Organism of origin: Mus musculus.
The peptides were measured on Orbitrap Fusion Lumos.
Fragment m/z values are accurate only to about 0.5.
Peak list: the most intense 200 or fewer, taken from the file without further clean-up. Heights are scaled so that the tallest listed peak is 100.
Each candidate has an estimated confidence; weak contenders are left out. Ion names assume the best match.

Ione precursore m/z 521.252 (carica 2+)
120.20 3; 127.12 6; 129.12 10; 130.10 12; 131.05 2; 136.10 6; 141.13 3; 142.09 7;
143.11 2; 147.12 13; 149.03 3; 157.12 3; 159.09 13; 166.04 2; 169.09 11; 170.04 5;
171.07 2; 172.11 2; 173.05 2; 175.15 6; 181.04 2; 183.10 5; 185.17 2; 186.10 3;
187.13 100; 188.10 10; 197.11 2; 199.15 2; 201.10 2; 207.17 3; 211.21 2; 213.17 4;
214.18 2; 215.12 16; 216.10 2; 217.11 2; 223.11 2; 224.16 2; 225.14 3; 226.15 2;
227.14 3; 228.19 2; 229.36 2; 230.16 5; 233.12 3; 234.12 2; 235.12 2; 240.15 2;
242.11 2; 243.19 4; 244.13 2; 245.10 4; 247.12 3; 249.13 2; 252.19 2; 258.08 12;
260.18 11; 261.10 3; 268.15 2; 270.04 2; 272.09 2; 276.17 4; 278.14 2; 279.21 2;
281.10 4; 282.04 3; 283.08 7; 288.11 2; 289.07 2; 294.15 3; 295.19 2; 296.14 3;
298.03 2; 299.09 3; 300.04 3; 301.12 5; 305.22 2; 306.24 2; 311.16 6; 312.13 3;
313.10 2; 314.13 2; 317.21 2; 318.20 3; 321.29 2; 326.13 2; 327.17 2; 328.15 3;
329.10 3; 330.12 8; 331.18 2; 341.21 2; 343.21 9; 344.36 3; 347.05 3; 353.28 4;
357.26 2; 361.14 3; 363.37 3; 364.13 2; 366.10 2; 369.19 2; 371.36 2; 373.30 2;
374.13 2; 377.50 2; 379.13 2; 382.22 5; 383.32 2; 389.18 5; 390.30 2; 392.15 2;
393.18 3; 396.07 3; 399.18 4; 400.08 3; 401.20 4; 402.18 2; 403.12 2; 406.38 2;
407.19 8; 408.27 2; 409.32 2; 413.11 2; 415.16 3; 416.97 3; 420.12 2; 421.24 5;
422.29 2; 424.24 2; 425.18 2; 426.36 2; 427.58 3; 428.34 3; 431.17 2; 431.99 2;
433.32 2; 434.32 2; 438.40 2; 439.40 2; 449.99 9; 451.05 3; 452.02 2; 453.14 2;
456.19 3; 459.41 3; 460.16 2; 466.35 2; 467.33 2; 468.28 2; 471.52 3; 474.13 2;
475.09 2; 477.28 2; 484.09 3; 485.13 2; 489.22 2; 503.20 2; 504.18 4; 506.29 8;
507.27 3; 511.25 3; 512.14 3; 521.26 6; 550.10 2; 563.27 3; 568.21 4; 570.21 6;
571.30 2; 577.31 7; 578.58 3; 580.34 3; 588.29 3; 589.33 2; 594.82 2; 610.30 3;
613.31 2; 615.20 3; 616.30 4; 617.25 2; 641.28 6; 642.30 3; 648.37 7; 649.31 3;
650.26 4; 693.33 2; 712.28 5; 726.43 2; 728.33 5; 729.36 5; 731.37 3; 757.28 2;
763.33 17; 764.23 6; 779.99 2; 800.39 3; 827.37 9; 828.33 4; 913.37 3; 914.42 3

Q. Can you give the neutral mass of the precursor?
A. Evaluating 2 × (m/z − 1.00728) gives 1040.489 Da.

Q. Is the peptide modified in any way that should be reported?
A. Yes. The peptide carries the following: oxidation on M7.

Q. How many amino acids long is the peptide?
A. Residues: 9.

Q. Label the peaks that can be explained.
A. 187.13 is a2; 215.12 is b2; 147.12 is y1; 130.10 is y1-NH3; 260.18 is y2; 129.12 is y1-H2O; 827.37 is y7; 330.12 is b3; 407.19 is y3; 136.10 is imm Y; 641.28 is y5; 828.33 is y7 isotope; 401.20 is b4; 642.30 is y5 isotope; 408.27 is y3 isotope; 197.11 is b2-H2O

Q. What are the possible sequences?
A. DVDAAYM[Oxidation]IK (99%)

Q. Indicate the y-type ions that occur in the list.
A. y1, y2, y3, y5 and y7.

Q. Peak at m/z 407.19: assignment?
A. m/z 407.19 is assigned as y3, that is, the last 3 residues (MIK), charge 1+.

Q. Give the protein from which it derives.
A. Keratin, type II cytoskeletal 4 (Krt4, P07744), residues 256 to 264.